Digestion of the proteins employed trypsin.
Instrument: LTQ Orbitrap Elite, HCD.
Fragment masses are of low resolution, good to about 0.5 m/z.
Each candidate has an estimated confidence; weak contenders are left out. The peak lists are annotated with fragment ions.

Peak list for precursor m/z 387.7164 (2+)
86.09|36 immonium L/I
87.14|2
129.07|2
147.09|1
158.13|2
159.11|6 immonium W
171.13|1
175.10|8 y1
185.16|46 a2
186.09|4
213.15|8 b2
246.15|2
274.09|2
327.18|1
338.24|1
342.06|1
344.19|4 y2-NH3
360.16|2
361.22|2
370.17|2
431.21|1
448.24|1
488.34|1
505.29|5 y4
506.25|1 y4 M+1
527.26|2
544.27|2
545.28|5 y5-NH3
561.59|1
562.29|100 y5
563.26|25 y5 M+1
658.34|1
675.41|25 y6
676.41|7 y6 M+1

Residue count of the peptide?
7 amino acid residues.

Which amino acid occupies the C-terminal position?
R, that is, arginine.

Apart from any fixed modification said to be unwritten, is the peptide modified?
The answer is no.

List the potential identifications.
VLGGSWR (confidence 99%)

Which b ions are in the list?
b2.

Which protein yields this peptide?
Large ribosomal subunit protein uL14 (rplN, B8I7Y9, Ruminiclostridium cellulolyticum), residues 24 to 30.

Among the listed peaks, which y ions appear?
y1, y4, y5 and y6.

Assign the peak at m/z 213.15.
That's b2 at m/z 213.15, in other words the first 2 residues (VL), charge 1+.